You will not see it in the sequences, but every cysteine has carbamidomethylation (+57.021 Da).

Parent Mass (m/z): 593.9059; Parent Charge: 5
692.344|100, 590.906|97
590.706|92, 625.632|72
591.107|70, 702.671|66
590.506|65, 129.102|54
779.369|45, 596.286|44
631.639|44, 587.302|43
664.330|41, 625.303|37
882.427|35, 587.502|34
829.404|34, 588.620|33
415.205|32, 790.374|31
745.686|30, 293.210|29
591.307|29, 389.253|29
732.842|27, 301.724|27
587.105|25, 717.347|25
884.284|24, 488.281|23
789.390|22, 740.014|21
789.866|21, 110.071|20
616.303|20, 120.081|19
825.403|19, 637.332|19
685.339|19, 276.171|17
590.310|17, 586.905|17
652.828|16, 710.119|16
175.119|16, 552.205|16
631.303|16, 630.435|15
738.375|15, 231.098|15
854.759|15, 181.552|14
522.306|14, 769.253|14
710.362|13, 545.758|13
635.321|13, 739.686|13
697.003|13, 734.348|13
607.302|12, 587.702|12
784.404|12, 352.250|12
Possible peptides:
  KFKLITEDVQGKNCLTNFHGMDLTR: 0.99
Modified residues: only the fixed ones
Precursor error: -0.6 ppm
Matched intensity: 59%
Neutral mass: 2964.493 Da
Peak labels:
692.344|100 = y6, 590.906|97 = prec-NH3⁵⁺ M+2
590.706|92 = prec-NH3⁵⁺ M+1, 625.632|72 = ?
591.107|70 = prec-NH3⁵⁺ M+3, 702.671|66 = y18³⁺
590.506|65 = prec-NH3⁵⁺, 129.102|54 = ?
779.369|45 = y20³⁺, 596.286|44 = y10²⁺
631.639|44 = ?, 587.302|43 = ?
664.330|41 = y17³⁺, 625.303|37 = ?
882.427|35 = y15²⁺, 587.502|34 = ?
829.404|34 = y7, 588.620|33 = y15³⁺
415.205|32 = y7²⁺, 790.374|31 = y13²⁺ M+1
745.686|30 = y19³⁺, 293.210|29 = ?
591.307|29 = ?, 389.253|29 = y3
732.842|27 = y12²⁺, 301.724|27 = ?
587.105|25 = ?, 717.347|25 = ?
884.284|24 = ?, 488.281|23 = b8²⁺
789.390|22 = ?, 740.014|21 = ?
789.866|21 = y13²⁺, 110.071|20 = imm. H
616.303|20 = ?, 120.081|19 = imm. F
825.403|19 = ?, 637.332|19 = ?
685.339|19 = ?, 276.171|17 = b2
590.310|17 = prec-H2O⁵⁺, 586.905|17 = ?
652.828|16 = y11²⁺, 710.119|16 = ?
175.119|16 = y1, 552.205|16 = ?
631.303|16 = y16³⁺, 630.435|15 = b5
738.375|15 = ?, 231.098|15 = internal-TE
854.759|15 = y22³⁺, 181.552|14 = ?
522.306|14 = ?, 769.253|14 = ?
710.362|13 = ?, 545.758|13 = y9²⁺
635.321|13 = y5, 739.686|13 = ?
697.003|13 = ?, 734.348|13 = ?
607.302|12 = ?, 587.702|12 = ?
784.404|12 = ?, 352.250|12 = ?

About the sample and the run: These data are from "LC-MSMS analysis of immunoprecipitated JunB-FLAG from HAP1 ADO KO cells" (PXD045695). The sample derives from Homo sapiens. Flag-Trap immunoprecipitation of JUNB-FLAG, on-bead reduction (DTT), alkylation (chloroacetamide), overnight Arg-C digestion, C18 desalting; nanoLC (Ultimate 3000, EASY-spray) coupled to Orbitrap Eclipse, label-free DDA. Conditions of this sample: strain: HAP1; material: cells; genotype: ADO knockout, transfected with JUNB-FLAG plasmid; health: chronic myelogenous leukemia derived cell line; treatment: non-targeting control siRNA; dose: 25 nM siRNA; medium: IMDM; extract: JUNB-FLAG immunoprecipitation (Flag-Trap), Arg-C digest. Which instrument and fragmentation? Orbitrap Eclipse and HCD.